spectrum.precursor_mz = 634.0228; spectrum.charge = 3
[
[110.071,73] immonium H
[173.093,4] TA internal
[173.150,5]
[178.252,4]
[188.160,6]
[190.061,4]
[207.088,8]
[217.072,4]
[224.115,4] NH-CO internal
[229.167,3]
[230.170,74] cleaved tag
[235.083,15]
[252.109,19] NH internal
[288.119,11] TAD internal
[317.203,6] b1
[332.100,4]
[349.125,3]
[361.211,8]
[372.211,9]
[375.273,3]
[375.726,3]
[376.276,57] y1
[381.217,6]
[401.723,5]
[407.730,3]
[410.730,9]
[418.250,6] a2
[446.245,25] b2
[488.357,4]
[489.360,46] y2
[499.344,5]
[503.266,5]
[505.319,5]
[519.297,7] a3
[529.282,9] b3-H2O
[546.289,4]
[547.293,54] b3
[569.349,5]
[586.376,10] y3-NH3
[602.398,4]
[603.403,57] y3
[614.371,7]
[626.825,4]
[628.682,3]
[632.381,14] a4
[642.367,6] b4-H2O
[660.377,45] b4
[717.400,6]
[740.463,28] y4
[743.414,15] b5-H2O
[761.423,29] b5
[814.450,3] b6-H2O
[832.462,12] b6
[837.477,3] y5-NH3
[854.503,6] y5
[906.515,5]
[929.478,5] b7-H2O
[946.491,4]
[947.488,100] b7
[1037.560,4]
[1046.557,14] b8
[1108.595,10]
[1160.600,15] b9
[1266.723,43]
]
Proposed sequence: (tmt)-SETITADVNHNLK(tmt)
Match confidence: secure
Runners-up: -
Elemental formula: C76[13C]8H140N20[15N]2O27
Calculated mass: 1899.0467 Da
Error: -0.1 ppm
Intensity explained: 78%
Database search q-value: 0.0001
Neutral mass: 1899.047 Da

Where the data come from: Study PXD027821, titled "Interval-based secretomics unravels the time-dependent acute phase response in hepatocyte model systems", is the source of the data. The sample under study is from Homo sapiens. Secretomes dried, processed by SP3, digested with trypsin/LysC, TMT-labelled, pooled, high-pH reversed-phase fractionated into 8 fractions; nanoLC C18 50 cm, DDA on Q Exactive Plus or Orbitrap Fusion Lumos. The sample: material: secretome (cell culture supernatant). The proteins had been digested by trypsin.